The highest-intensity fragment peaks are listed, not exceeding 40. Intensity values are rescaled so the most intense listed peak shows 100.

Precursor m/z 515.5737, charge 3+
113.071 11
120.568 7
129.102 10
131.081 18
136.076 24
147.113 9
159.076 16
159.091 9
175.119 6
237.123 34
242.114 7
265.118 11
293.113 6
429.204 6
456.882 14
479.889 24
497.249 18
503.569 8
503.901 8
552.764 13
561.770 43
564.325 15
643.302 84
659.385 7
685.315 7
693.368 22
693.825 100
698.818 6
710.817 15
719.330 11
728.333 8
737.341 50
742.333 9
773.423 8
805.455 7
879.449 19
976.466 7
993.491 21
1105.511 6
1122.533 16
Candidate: ASTYENWENRFK
Match probability: 0.99
Elemental formula: C69H97N19O22 | Calculated monoisotopic mass: 1543.7056 Da | Precursor mass error: -4.1 ppm | Share of listed intensity explained: 80% | Bonds covered: 9 of 11 | Source protein: Condensin complex subunit 1 (dpy-28, Q9U2M1) | Species: Caenorhabditis elegans | Measured neutral mass: 1543.699 Da
Fragment annotation: {"y_1 +K": 147.11, "y_4 +NRF": 564.33, "y_5 +E": 693.37, "y_6 +W": 879.45, "y_7 +N": 993.49, "y_7++": 497.25, "y_8 +E": 1122.53, "y_8++": 561.77, "y_9++ +Y": 643.30, "y_9+++": 429.20, "y_10++ +T": 693.83, "y_11++ +S": 737.34, "b_2 +AS": 159.08, "y_1-H2O": 129.10, "y_7-NH3": 976.47, "y_8-NH3": 1105.51, "y_8-H2O++": 552.76, "y_10-NH3++": 685.32, "y_11-H2O++": 728.33, "b_3-H2O": 242.11, "a_2": 131.08, "int(TY-CO)": 237.12, "int(TY)": 265.12, "int(YE)": 293.11, "imm. Y": 136.08, "imm. W": 159.09}

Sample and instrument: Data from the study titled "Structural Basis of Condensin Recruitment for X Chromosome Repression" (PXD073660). Sample origin: Caenorhabditis elegans. The digest was prepared with trypsin. The mass spectrometer used for acquisition was Orbitrap Ascend.